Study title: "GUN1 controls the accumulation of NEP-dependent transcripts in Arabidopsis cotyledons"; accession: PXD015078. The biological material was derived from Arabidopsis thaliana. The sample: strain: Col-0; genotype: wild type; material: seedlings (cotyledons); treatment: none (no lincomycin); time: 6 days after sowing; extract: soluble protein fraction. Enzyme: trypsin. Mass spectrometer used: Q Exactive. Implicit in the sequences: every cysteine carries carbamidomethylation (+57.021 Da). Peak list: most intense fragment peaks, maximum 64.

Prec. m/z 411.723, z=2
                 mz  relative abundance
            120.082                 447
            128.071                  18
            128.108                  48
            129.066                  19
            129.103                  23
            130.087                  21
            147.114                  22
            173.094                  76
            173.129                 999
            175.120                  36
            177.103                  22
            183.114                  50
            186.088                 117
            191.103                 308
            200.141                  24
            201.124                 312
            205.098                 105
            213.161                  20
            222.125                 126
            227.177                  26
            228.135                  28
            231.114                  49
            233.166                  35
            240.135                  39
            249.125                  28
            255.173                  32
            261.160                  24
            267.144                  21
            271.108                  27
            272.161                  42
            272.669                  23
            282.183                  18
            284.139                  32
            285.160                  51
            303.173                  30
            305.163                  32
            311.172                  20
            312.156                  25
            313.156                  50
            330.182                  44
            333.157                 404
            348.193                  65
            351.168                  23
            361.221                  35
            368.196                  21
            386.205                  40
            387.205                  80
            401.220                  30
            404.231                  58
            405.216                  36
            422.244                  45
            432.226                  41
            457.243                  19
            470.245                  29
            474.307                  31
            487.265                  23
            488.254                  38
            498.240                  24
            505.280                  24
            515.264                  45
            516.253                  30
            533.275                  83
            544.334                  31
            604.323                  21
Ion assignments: 191.103 y2, 201.124 b2, 348.193 b3, 405.216 b4, 533.275 b5, 173.094 y2-H2O, 272.161 y3-H2O, 457.243 y5-H2O, 183.114 b2-H2O, 330.182 b3-H2O, 387.205 b4-H2O, 515.264 b5-H2O, 516.253 b5-NH3, 173.129 a2, 505.280 a5, 177.103 int. FG-CO, 186.088 int. GQ, 200.141 int. QV-CO, 205.098 int. FG, 228.135 int. QV, 233.166 int. LF-CO, 261.160 int. LF, 333.157 int. FGQ, 386.205 int. GQVT, 432.226 int. FGQV, 120.082 imm. F
Leading candidate: SLFGQVTA
Assignment confidence: very strong, 98%
Elemental formula: C37H59N9O12
Monoisotopic mass: 821.4283 Da
Measured neutral mass: 821.431 Da